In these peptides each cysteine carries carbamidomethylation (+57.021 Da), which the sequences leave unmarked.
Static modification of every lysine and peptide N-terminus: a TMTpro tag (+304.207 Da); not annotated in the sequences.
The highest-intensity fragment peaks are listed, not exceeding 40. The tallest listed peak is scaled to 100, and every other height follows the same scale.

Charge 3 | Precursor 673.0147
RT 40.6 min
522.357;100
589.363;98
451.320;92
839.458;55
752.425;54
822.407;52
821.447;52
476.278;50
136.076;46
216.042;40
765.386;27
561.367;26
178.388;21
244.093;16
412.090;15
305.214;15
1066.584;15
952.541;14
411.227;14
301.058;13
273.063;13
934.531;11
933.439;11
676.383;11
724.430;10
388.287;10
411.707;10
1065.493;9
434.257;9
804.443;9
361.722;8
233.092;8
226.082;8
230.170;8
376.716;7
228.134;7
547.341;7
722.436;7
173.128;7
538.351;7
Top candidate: GNIYSLNEGY(+79.97)AK (0.99)
Modifications: phosphorylation on Y10 | Monoisotopic mass: 2016.0215 Da | Precursor error: +0.4 ppm | Bond coverage: 10 of 11 | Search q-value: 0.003 | Stretches of unproven order: G1-N2
Ions assigned: 451.32 y_1, 522.36 y_2, 765.39 y_3, 822.41 y_4, 411.71 y_4++, 1065.49 y_6, 476.28 b_2, 589.36 b_3, 752.43 b_4, 839.46 b_5, 952.54 b_6, 1066.58 b_7, 933.44 y_5-H2O, 821.45 b_5-H2O, 934.53 b_6-H2O, 561.37 a_3, 724.43 a_4, 226.08 int NE-H2O, 228.13 int NI, 244.09 int NE, 273.06 int GY(+79.97)-CO, 301.06 int GY(+79.97), 136.08 imm Y, 216.04 imm Y(ph), 305.21 tag ion

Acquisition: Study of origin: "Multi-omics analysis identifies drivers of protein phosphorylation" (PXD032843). The sample under study is from Mus musculus. Sample details: strain: Collaborative Cross strains (mixed in multiplex); material: kidney; treatment: fasted 6 hours; extract: Fe-NTA phosphopeptide enrichment; multiplexed samples: male and female mice of 58 Collaborative Cross strains plus pooled reference. Protease used: Lys-C. Which fragmentation method? HCD.